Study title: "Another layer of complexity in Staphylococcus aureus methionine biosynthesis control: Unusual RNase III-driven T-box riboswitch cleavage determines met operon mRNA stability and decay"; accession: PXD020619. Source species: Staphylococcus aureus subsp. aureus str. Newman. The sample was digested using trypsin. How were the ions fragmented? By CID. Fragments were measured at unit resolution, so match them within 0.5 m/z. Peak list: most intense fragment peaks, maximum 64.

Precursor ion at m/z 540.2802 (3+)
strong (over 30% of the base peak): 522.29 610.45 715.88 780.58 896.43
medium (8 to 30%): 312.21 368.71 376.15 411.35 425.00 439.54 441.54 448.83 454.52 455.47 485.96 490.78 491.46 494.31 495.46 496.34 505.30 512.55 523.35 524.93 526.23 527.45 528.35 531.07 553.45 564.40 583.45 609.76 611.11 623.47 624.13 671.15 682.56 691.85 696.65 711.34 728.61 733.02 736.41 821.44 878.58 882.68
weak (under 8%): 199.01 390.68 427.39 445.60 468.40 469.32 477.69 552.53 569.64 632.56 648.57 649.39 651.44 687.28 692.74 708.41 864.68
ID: TSPYDFQGLGVEGLK[Label:13C(6)15N(2)]
Confidence in the match: 99%
Chemical formula: C67[13C]6H111N15[15N]2O24; Theoretical neutral mass: 1617.8130 Da; Mass error: +3.6 ppm; Share of listed intensity explained: 43%; Source protein: DAHP synthetase-chorismate mutase (NWMN_1630, A0A0H3K927); Protein's organism: Staphylococcus aureus
Ion assignments: y8 2+ = 390.68, b7-H2O 2+ = 411.35, b8 2+ = 448.83, b9 2+ = 505.30, b10-H2O 2+ = 524.93, y5 = 553.45, b5 = 564.40, b11 2+ = 583.45, y6 = 610.45, b6 = 711.34, y13 2+ = 715.88, b14 2+ = 733.02, y8 = 780.58, b7-H2O = 821.44, b8 = 896.43